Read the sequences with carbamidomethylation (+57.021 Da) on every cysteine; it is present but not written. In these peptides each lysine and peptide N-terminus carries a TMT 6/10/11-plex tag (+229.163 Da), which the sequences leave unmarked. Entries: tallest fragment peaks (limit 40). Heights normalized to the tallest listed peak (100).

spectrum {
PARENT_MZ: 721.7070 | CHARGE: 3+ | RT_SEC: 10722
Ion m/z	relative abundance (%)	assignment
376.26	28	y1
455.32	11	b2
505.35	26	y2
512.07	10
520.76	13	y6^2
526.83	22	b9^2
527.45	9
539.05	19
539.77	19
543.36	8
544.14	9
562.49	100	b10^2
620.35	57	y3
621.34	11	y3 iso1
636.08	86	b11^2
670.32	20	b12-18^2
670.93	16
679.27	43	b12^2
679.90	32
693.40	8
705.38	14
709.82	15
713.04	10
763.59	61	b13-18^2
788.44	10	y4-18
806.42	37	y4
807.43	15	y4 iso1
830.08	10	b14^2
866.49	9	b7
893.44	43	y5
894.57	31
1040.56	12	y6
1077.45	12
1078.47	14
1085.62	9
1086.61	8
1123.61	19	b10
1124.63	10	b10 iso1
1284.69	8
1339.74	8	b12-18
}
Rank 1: PQGPSAVDAAFSWDEK (confident, 99%)
Monoisotopic mass: 2162.1050 Da | Error: -2.7 ppm | Cleavages seen: 9 of 15 | Precursor neutral mass: 2162.099 Da | Residues the ladder does not order: P1-Q2, G3-V7, D8-A9

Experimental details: The sample is from Rattus norvegicus. Protein digestion was performed with trypsin. Note that the data were acquired on Orbitrap Fusion Lumos with CID fragmentation. Fragment m/z values are accurate only to about 0.5.